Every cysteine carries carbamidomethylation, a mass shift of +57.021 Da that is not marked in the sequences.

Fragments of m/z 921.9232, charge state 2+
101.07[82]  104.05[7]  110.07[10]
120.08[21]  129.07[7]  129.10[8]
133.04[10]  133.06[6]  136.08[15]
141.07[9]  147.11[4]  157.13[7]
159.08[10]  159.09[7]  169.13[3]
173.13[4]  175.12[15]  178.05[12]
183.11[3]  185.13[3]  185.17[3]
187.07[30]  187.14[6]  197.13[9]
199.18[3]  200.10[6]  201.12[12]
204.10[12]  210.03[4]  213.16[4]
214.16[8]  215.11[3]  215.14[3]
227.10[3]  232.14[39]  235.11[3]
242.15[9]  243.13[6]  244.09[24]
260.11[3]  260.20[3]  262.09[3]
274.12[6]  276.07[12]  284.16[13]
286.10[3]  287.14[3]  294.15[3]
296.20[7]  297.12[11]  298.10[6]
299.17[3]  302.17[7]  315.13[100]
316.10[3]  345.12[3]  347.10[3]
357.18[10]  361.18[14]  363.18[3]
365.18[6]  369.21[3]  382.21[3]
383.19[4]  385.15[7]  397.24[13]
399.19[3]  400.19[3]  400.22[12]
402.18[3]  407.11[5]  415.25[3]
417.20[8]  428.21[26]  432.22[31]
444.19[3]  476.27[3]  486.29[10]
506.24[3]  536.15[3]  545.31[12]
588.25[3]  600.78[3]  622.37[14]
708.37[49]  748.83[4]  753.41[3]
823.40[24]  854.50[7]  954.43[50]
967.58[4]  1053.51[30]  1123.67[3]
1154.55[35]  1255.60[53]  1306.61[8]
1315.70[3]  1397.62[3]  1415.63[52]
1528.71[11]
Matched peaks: 175.12 -> y(1) +R; 232.14 -> y(2) +G; 361.18 -> y(3) +E; 432.22 -> y(4) +A; 545.31 -> y(5) +I; 708.37 -> y(6) +Y; 823.40 -> y(7) +D; 954.43 -> y(8) +M; 1053.51 -> y(9) +V; 1154.55 -> y(10) +T; 1255.60 -> y(11) +T; 1415.63 -> y(12) +C; 1528.71 -> y(13) +L; 187.07 -> b(2) +AD; 315.13 -> b(3) +Q; 428.21 -> b(4) +L; 588.25 -> b(5) +C; 215.11 -> y(2)-NH3; 1397.62 -> y(12)-H2O; 297.12 -> b(3)-H2O; 298.10 -> b(3)-NH3; 159.08 -> a(2); 287.14 -> a(3); 400.22 -> a(4); 157.13 -> int. IA-CO; 173.13 -> int. TV-CO; 183.11 -> int. TV-H2O; 185.13 -> int. IA; 201.12 -> int. TV; 214.16 -> int. QL-CO; 242.15 -> int. QL; 244.09 -> int. DQ; 262.09 -> int. CT; 274.12 -> int. LC; 284.16 -> int. TTV-H2O; 302.17 -> int. TTV; 357.18 -> int. DQL; 402.18 -> int. QLC; 101.07 -> immonium Q; 104.05 -> immonium M; 133.04 -> immonium C(cam); 136.08 -> immonium Y
First choice: ADQLCTTVMDYIAEGR 99%
Modifications: only the fixed ones
Theoretical neutral mass: 1841.8288 Da
Mass error: +1.7 ppm
Intensity explained: 73%
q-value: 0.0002
Precursor neutral mass: 1841.832 Da
Order not fixed by the main ion series: A1-D2

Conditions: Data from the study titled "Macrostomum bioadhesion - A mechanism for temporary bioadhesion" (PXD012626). Species sampled: Macrostomum lignano. Conditions of this sample: strain: DV1; material: tail tissue; extract: deglycosylated. Peptides were generated by digestion with trypsin. Spectra were acquired by HCD fragmentation; the instrument was Q Exactive.